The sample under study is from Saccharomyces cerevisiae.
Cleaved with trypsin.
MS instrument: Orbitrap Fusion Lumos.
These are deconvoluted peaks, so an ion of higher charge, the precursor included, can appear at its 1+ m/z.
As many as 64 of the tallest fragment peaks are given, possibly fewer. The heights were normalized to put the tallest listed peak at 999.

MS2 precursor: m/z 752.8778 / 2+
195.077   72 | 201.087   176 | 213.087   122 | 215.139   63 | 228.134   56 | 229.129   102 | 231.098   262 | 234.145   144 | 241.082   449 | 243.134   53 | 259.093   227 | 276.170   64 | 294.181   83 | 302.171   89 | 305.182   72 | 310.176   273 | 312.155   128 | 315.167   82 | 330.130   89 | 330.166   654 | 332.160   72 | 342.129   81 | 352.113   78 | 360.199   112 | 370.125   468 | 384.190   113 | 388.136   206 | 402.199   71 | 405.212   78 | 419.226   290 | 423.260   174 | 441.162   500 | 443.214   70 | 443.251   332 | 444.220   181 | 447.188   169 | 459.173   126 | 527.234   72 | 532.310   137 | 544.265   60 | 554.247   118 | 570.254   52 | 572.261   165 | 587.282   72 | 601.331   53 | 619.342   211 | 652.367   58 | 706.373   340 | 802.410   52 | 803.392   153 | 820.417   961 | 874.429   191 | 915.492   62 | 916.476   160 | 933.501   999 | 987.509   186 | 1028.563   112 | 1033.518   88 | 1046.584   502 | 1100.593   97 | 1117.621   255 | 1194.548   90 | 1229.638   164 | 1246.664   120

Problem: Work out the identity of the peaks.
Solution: 234.15 -> y2; 305.18 -> y3; 419.23 -> y4; 532.31 -> y5; 619.34 -> y6; 706.37 -> y7; 820.42 -> y8; 933.50 -> y9; 1046.58 -> y10; 1117.62 -> y11; 1246.66 -> y12; 259.09 -> b2; 388.14 -> b3; 459.17 -> b4; 572.26 -> b5; 402.20 -> y4-NH3; 601.33 -> y6-H2O; 802.41 -> y8-H2O; 803.39 -> y8-NH3; 915.49 -> y9-H2O; 916.48 -> y9-NH3; 1100.59 -> y11-NH3; 1229.64 -> y12-NH3; 241.08 -> b2-H2O; 370.13 -> b3-H2O; 441.16 -> b4-H2O; 554.25 -> b5-H2O; 231.10 -> a2; 544.27 -> a5; 201.09 -> EA internal; 228.13 -> LN internal; 315.17 -> LNS internal; 330.13 -> EEA internal; 443.21 -> EEAL internal

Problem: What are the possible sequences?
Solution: EEEALLNSSINASK, probability 99%

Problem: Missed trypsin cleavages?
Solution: No, none.

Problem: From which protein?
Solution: Transcription initiation factor TFIID subunit 4 (TAF4, P50105), residues 157 to 170.